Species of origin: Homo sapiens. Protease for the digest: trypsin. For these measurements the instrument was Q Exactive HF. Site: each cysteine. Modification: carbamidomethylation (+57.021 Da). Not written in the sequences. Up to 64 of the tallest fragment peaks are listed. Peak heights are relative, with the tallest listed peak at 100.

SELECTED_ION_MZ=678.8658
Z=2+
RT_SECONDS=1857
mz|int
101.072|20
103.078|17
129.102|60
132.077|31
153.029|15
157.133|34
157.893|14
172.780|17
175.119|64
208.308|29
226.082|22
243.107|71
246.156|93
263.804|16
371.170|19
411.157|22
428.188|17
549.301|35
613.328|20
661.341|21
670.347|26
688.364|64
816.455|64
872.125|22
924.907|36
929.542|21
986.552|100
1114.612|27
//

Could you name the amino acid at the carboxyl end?
Arginine, i.e. R.

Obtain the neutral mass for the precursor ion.
The m/z less the proton mass (1.00728), all multiplied by 2, is 1355.717 Da.

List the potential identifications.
{"NQQGIKAEIEAR": "99%"}

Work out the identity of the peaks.
101.072,immonium Q
175.119,y1+
226.082,b2-NH3+
243.107,b2+
246.156,y2+
371.170,b3+
411.157,b4-NH3+
428.188,b4+
549.301,y10-NH3++
613.328,y11-NH3++
670.347,precursor-NH3++
688.364,y6+
816.455,y7+
929.542,y8+
986.552,y9+
1114.612,y10+

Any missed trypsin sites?
1; cleavage was missed after K6.

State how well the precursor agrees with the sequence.
m/z calculated: 678.8651. Resulting error: +1.0 ppm.